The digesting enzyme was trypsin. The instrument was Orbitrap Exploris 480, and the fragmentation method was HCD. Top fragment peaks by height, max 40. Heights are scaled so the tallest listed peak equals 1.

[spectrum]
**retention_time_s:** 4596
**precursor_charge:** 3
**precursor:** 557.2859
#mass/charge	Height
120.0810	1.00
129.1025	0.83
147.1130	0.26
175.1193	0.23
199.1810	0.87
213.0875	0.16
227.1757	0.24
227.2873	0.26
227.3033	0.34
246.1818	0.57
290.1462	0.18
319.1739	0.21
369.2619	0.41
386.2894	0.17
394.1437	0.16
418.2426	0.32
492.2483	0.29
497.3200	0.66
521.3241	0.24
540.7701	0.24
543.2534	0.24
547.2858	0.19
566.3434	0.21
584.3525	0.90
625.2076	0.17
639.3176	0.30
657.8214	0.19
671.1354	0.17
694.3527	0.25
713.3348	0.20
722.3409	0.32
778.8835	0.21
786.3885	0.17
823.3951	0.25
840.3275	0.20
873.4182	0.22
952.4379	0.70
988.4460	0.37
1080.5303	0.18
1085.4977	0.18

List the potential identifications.
ILESFKEEFEVGSR
Confidence in the match: confident

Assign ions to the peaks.
immonium F: 120.0810
a2+: 199.1810
y8+: 952.4379
y4+: 418.2426
y12++: 722.3409
int(ESFK): 492.2483
y7+: 823.3951
y6+: 694.3527
b2+: 227.1757
y9++: 540.7701
y1+: 175.1193
y13++: 778.8835
y3+: 319.1739
y12-H2O++: 713.3348
y5+: 547.2858
y11++: 657.8214
y9+: 1080.5303

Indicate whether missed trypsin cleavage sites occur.
Uncut after K6; total 1.

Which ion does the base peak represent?
Ion: immonium F. m/z: 120.0810. Corresponds to the immonium ion of phenylalanine.

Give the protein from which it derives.
Polyribonucleotide nucleotidyltransferase 2, mitochondrial (PNP2, Q9S7G6), residues 49 to 62 (shared; other genes: 1).

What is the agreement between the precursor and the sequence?
Theory gives m/z 557.2859; the error is then 0.0 ppm.